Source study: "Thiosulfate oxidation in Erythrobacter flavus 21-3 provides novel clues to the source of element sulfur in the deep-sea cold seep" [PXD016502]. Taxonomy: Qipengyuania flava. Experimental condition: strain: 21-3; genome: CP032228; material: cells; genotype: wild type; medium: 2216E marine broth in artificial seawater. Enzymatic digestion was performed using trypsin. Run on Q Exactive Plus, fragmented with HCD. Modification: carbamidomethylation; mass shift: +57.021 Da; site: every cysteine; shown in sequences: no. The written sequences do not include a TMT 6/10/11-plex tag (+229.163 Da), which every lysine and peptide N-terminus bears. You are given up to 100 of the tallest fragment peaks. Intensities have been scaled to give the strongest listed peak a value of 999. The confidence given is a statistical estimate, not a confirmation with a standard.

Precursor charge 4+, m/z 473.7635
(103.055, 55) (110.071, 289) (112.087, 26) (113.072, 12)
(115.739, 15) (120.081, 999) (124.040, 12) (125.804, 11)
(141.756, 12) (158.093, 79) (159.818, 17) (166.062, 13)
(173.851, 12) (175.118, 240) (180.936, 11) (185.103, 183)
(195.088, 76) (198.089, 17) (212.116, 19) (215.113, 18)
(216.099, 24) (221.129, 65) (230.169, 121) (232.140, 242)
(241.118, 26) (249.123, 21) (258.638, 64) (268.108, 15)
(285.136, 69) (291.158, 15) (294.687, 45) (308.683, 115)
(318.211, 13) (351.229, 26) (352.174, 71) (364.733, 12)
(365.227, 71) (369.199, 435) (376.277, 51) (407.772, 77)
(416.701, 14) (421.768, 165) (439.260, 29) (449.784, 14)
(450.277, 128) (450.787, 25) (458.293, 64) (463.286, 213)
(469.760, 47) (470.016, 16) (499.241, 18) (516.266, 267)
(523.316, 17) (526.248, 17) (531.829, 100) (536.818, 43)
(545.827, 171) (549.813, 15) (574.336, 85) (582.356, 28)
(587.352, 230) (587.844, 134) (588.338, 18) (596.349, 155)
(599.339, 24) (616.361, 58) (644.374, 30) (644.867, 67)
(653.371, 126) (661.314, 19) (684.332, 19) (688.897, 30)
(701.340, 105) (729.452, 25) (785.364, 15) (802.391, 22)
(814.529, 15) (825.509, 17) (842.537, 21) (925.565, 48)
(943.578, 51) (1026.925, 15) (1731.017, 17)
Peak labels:
175.118 → y1 +R
232.140 → y2 +G
369.199 → y3 +H
185.103 → y3++
516.266 → y4 +F
258.638 → y4++
701.340 → y6 +NA
802.391 → y7 +T
616.361 → b3 +RTE
308.683 → b3++
729.452 → b4 +L
365.227 → b4++
842.537 → b5 +I
421.768 → b5++
943.578 → b6 +T
545.827 → b7++ +F
596.349 → b8++ +T
653.371 → b9++ +N
688.897 → b10++ +A
158.093 → y1-NH3
215.113 → y2-NH3
352.174 → y3-NH3
499.241 → y4-NH3
785.364 → y7-NH3
599.339 → b3-NH3
825.509 → b5-NH3
925.565 → b6-H2O
463.286 → b6-H2O++
536.818 → b7-H2O++
587.352 → b8-H2O++
644.374 → b9-H2O++
814.529 → a5
195.088 → HG internal
216.099 → TN internal
221.129 → TF-CO internal
249.123 → TF internal
285.136 → FH internal
110.071 → Imm-H
112.087 → Imm-R-NH3
120.081 → Imm-F
230.169 → cleaved tag
Shortlist:
  RTELITFTNAFHGR (prob. 0.99)
PTMs: only the fixed ones | Mass error: -1.0 ppm | Explained intensity: 79% | Bonds covered: 11 of 13